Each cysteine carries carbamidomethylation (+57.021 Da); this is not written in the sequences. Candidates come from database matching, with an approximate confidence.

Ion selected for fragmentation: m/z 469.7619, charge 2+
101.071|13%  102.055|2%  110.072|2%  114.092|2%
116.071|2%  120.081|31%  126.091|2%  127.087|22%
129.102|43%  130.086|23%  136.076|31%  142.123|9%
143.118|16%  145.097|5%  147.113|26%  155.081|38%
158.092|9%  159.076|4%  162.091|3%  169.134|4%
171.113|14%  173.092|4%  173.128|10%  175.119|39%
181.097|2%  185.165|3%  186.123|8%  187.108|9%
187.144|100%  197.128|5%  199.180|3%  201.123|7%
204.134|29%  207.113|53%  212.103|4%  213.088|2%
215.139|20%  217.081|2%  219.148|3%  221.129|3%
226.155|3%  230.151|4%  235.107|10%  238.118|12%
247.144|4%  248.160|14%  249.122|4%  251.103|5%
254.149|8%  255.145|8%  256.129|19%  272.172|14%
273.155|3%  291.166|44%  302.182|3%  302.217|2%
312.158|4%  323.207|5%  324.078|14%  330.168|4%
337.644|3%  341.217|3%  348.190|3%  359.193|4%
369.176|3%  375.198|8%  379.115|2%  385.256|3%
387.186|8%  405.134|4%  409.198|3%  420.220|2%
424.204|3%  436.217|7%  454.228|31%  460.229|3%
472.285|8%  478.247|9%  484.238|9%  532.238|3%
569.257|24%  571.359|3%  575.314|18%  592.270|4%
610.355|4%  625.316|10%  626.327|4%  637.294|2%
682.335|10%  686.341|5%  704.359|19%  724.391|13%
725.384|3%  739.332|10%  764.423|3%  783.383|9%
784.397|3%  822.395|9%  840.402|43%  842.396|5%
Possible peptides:
1. TIVFTETK: 99%
Modifications: none
Molecular formula: C43H71N9O14
Calculated monoisotopic mass: 937.5120 Da
Mass error: -3.0 ppm
Cleavages seen: 5 of 7
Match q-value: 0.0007
Species: Phaeodactylum tricornutum
Precursor neutral mass: 937.509 Da
Residues the ladder does not order: T1-I2, T5-E6
Fragment matches:
187.144: a2
129.102: y1-H2O
120.081: F immonium
147.113: y1
130.086: y1-NH3
215.139: b2
248.160: y2
724.391: y6
625.316: y5
478.247: y4
197.128: b2-H2O
230.151: y2-H2O
359.193: y3-H2O
348.190: internal-VFT
102.055: E immonium

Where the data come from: In terms of species, the sample is from Phaeodactylum tricornutum. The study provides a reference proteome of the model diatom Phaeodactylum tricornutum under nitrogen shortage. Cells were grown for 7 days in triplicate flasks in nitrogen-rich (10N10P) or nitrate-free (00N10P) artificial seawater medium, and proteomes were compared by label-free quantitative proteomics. Digestion was done with trypsin. The peptide ions were fragmented by HCD; the mass spectrometer was Q Exactive HF.